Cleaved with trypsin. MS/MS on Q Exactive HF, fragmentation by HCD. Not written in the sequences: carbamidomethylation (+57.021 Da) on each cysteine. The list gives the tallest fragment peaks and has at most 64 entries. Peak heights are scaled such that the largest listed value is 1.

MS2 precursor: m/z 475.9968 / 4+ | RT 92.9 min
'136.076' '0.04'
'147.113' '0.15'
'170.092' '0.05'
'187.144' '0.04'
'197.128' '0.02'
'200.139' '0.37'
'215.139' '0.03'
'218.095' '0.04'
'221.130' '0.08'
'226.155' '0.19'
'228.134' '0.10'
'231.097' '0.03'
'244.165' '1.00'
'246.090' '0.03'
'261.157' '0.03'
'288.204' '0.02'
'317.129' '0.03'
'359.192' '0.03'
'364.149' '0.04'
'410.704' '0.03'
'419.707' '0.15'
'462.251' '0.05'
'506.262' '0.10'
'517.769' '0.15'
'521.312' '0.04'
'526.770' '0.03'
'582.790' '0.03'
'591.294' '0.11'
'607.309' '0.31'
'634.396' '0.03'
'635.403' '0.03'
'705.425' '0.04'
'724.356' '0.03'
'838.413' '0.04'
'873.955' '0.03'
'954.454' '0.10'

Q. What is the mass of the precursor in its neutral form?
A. In daltons, 1899.958, from (m/z − 1.00728) × 4.

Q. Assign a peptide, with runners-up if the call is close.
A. NIKDHTEITEITFDPK
Conf.: confident, 99%
Competing matches: none close

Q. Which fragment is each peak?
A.
147.113	y1
187.144	internal IT-28
197.128	internal IT-18
200.139	a2
215.139	internal IT
226.155	y2-18
228.134	b2
231.097	internal TE
244.165	y2
359.192	y3
364.149	internal TFD
410.704	b7-18^2+
419.707	b7^2+
506.262	y4
517.769	b9-18^2+
526.770	b9^2+
591.294	b10^2+
607.309	y5
838.413	b7

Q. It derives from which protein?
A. peptide-methionine (S)-S-oxide reductase (msra-1, O02089), residues 45 to 60.

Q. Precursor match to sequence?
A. Error in ppm: +0.2 (calculated m/z 475.9967).